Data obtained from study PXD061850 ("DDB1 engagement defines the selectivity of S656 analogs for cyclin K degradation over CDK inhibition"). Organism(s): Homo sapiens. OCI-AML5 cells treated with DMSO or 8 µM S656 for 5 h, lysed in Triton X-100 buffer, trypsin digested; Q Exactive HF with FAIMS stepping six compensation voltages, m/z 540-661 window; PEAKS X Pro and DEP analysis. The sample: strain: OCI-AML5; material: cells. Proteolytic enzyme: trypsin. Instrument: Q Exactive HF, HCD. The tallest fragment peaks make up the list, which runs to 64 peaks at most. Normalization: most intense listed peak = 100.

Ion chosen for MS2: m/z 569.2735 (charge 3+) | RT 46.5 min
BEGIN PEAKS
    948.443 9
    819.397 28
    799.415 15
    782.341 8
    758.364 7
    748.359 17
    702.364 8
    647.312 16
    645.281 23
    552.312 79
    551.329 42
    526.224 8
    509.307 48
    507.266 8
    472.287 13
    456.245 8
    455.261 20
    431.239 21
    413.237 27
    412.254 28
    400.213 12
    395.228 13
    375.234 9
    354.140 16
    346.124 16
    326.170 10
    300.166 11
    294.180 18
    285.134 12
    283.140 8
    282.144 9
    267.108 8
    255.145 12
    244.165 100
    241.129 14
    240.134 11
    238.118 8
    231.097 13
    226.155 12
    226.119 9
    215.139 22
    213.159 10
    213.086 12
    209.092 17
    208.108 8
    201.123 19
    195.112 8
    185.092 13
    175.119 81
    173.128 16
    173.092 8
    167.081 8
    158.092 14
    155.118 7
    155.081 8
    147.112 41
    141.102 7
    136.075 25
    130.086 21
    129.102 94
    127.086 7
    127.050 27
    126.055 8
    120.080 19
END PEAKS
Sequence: [Carbamidomethyl]-NKTEDLEATSEHFK
Posterior probability: 65%
Lower-ranked matches: NK[Carbamidomethyl]TEDLEATSEHFK (5%)
Explained peaks, assuming the first:
- 147.112: y1
- 294.180: y2
- 431.239: y3
- 647.312: y5
- 748.359: y6
- 819.397: y7
- 948.443: y8
- 300.166: b2
- 645.281: b5
- 758.364: b6
- 129.102: y1-H2O
- 130.086: y1-NH3
- 283.140: b2-NH3
- 120.080: imm F